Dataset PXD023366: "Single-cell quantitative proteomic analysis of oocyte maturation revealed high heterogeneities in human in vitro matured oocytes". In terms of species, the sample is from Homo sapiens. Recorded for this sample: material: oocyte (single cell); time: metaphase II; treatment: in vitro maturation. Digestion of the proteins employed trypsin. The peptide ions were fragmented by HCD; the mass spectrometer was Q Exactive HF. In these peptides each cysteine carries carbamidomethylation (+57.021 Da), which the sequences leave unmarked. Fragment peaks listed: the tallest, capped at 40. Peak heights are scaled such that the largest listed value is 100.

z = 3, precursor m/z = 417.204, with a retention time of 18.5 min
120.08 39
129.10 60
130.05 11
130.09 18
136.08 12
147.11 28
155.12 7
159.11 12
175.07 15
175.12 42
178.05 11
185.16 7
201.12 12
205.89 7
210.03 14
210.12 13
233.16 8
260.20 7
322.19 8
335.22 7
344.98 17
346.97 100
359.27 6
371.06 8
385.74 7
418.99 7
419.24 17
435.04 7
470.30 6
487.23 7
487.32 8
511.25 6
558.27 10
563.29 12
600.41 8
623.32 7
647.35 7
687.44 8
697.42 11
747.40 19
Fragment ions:
mz,ion
175.12,y1+ +R
322.19,y2+ +F
419.24,y3+ +P
210.12,y3++
563.29,y5+ +GS
487.23,b4+
558.27,b5+ +A
120.08,imm. F
Likeliest peptide: KGWDAEGSPFR (99%)
Modified residues: none
Chemical formula: C56H80N16O17
Monoisotopic mass: 1248.5887 Da
Intensity explained: 24%
Order taken from the database: K1-D4, G7-S8
Likely interfering peptide: M[+15.9949]SLQVIK/2 at m/z 417.74, with y1+ 147.11, y2+ 260.20, y3+ 359.27, y4+ 487.32, y5+ 600.41, y6+ 687.44